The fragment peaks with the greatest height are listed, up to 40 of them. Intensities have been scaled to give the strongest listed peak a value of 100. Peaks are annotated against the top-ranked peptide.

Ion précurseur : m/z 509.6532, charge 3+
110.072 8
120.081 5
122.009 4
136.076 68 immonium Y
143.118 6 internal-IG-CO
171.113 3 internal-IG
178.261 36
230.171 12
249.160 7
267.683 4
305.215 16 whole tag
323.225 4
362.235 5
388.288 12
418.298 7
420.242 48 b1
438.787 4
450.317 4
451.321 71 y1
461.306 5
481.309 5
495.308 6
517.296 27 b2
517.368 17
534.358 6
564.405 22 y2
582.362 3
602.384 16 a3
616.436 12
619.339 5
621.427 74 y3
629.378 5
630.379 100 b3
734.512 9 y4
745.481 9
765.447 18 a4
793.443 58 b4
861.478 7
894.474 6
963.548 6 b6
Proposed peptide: (tmtpro)-DPLYIGLK(tmtpro)
Reliability: confident
Monoisotopic mass: 1525.9365 Da
Error: +0.8 ppm
Backbone bonds with an ion: 7 of 7
From protein: NADP-dependent malic enzyme, mitochondrial (Me3, Q8BMF3)
Residues: 240-247

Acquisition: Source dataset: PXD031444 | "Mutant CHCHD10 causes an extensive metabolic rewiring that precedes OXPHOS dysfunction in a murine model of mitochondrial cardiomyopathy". The sample was sourced from Mus musculus. Sample details: material: heart. The peptides result from digestion with trypsin. Instrument and fragmentation method: Orbitrap Fusion Lumos, HCD.